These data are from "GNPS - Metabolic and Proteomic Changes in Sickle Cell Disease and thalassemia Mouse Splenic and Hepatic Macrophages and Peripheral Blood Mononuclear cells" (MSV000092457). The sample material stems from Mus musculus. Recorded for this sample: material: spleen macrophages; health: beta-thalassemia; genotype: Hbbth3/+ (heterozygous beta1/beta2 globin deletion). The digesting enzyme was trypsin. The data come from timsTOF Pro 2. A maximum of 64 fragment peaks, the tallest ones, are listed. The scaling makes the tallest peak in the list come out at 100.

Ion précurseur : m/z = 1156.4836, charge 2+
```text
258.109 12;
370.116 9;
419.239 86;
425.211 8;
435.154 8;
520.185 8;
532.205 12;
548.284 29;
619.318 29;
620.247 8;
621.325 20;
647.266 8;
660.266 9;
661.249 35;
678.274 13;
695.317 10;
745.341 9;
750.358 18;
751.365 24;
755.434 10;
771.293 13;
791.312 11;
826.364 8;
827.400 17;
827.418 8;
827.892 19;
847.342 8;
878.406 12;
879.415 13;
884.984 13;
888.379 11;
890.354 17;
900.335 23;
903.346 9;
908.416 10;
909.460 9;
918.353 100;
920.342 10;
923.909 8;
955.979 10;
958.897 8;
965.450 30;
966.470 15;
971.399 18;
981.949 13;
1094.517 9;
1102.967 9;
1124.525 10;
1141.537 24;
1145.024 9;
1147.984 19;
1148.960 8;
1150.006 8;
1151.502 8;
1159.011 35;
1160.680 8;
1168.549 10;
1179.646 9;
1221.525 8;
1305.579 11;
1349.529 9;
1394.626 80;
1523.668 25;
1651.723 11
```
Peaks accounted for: y3 +PFR at 419.239, y4 +E at 548.284, y5 +A at 619.318, y6 +M at 750.358, y7 +Q at 878.406, y8 +S at 965.450, y12 at 1394.626, y13 +E at 1523.668, y14 +Q at 1651.723, y14(2+) at 826.364, b4 at 532.205, b5 +E at 661.249, b7 +QE at 918.353, b6-H2O at 771.293, b7-H2O at 900.335, a7 at 890.354, prec-NH3(2+) at 1147.984, internal-EQ at 258.109
Top hit: ELEC[Carbamidomethyl]EQEPTC[Carbamidomethyl]ASQMAEPFR
Chance of being right: 99%
Modified residues: carbamidomethylation on C4 and carbamidomethylation on C10
Error: -1.2 ppm
Explained intensity: 51%
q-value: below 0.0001
From protein: Ferroportin (Slc40a1, Q9JHI9)
Residues: 275-293
Protein's organism: Mus musculus
Order taken from the database: E1-C4, P8-A11, P17-R19